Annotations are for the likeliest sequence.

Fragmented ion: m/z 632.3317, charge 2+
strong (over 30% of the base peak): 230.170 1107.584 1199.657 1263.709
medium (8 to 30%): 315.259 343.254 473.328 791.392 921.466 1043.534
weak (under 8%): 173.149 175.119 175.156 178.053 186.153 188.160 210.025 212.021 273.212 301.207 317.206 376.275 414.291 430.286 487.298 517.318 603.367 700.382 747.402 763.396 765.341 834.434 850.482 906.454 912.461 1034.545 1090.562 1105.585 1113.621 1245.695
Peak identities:
m/z 175.119: y1 +R
m/z 487.298: y5
m/z 301.207: b1 +[TMT6plex]-A
m/z 912.461: b8-CH4SO
m/z 273.212: a1
m/z 230.170: whole tag
Ranked matches:
* [TMT6plex]-AM[Oxidation]EAEAAGLR (0.90)
Modifications: a TMT 6/10/11-plex tag on the N-terminus and oxidation on M2 | Bond coverage: 3 of 9 | Observed mass: 1262.649 Da | Residues whose order the peaks leave open: M2-E5, A6-L9

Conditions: Sample organism: Homo sapiens. Experimental condition: material: esophageal biopsy; multiplexed: Barrett's esophagus, paired adjacent normal and non-Barrett's control biopsies. Proteolysis was carried out with trypsin. Data acquired on Q Exactive HF-X. Fragment peaks have been charge-reduced to 1+ wherever their charge could be determined.